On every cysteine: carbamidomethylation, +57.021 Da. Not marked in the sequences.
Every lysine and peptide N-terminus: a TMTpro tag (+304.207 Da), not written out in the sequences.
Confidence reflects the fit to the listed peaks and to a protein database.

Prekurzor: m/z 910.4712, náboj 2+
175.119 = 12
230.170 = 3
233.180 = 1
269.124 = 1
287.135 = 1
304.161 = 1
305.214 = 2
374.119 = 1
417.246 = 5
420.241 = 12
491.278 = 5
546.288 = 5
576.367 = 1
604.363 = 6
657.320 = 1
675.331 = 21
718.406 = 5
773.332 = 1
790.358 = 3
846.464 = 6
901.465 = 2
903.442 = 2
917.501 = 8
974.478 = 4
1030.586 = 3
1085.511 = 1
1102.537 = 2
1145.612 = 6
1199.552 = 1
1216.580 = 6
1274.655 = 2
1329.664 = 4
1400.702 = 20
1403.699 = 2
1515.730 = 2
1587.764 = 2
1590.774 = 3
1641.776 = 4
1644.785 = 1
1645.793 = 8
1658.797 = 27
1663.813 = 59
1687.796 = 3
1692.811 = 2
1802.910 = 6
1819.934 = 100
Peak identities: 175.119 y1; 304.161 y2; 417.246 y3; 546.288 y4; 675.331 y5; 790.358 y6; 903.442 y7; 974.478 y8; 1102.537 y9; 1216.580 y10; 1329.664 y11; 1400.702 y12; 420.241 b1; 491.278 b2; 604.363 b3; 718.406 b4; 846.464 b5; 917.501 b6; 1030.586 b7; 1145.612 b8; 1274.655 b9; 1403.699 b10; 287.135 y2-NH3; 657.320 y5-H2O; 773.332 y6-NH3; 1085.511 y9-NH3; 1199.552 y10-NH3; 576.367 a3; 901.465 prec-H2O++; 1819.934 prec; 374.119 DEE internal; 305.214 tag ion
Proposed peptides:
  DALNQALDEEIER (99%)
Monoisotopic mass: 1818.9284 Da | Protein match: Pyruvate dehydrogenase E1 component subunit beta (PDHB, A0A9F2MZQ7) | Residues: 43-55 | Residues the ladder does not order: none

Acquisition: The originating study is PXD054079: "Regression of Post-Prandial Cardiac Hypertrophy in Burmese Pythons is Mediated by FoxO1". Sample organism: Python bivittatus. Recorded for this sample: material: heart ventricle tissue; mixed: pooled feeding timepoints (TMT multiplex). The digestion used trypsin. MS used: Q Exactive HF-X. Note that fragments of known charge are reported as if singly charged.